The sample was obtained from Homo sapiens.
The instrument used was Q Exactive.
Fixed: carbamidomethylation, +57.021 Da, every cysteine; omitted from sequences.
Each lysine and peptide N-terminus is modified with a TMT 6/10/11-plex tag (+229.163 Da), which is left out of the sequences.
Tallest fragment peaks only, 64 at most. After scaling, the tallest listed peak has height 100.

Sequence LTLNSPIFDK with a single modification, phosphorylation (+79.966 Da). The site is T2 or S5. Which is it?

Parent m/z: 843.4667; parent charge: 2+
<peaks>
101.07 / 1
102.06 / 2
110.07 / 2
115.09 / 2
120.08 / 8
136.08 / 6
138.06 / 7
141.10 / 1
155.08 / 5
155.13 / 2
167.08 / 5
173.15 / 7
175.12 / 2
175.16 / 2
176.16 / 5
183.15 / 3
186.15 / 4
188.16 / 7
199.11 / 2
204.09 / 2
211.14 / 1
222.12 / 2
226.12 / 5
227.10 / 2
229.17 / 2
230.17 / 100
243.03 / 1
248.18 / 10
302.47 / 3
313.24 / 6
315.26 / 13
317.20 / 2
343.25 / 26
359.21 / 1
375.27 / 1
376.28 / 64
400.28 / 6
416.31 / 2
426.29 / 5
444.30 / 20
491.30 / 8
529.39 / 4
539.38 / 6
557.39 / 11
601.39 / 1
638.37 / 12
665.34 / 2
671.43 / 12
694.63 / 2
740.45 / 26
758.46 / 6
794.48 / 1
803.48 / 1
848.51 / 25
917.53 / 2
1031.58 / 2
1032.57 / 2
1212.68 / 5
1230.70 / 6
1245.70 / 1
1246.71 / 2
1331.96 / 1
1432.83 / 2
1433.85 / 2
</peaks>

Agreement with b2 at 444.30, b3 at 557.39 and b4 at 671.43 is found for S5 but not for T2. S5 is the site: LTLNS(ph)PIFDK.

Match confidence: secure, 99%
Ion assignments: imm. F 120.08, internal PI-CO 183.15, internal PI 211.14, cleaved tag 230.17, a1 315.26, b1 343.25, y1 376.28, a2 416.31, b2-H2O 426.29, b2 444.30, y2 491.30, a3 529.39, b3-H2O 539.38, b3 557.39, y3 638.37, b4 671.43, b5-H3PO4 740.45, parent-H3PO4^2 794.48, y5 848.51, y6-H3PO4 917.53, b9-H3PO4 1212.68, y9-H3PO4 1245.70, y9-H3PO4 M+1 1246.71